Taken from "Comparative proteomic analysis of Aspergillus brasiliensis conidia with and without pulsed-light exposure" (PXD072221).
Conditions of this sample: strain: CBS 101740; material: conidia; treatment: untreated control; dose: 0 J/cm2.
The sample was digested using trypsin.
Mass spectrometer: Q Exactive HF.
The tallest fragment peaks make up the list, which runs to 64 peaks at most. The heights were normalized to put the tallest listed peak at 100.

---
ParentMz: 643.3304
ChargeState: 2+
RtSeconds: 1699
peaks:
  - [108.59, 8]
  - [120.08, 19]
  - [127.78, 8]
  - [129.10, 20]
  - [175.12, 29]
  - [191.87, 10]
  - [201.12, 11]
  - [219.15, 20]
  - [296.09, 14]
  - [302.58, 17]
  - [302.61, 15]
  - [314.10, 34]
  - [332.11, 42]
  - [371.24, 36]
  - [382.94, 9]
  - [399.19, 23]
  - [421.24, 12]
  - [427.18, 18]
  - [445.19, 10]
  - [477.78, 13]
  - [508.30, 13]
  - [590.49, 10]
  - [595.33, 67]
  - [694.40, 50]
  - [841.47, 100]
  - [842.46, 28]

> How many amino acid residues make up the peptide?
The peptide is 11 residues long.

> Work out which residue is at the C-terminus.
R, arginine.

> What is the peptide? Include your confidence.
ESDIFVSHPVR
Reliability: 99%
Next best: none

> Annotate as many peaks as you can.
175.12 [y1], 371.24 [y3], 508.30 [y4], 595.33 [y5], 694.40 [y6], 841.47 [y7], 421.24 [y7^2], 477.78 [y8^2], 332.11 [b3], 445.19 [b4], 314.10 [b3-H2O], 427.18 [b4-H2O], 120.08 [immonium F]

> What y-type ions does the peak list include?
y1, y3, y4, y5, y6, y7 and y8.

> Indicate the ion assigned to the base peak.
m/z 841.47: y7, the last 7 residues (FVSHPVR), charge 1+.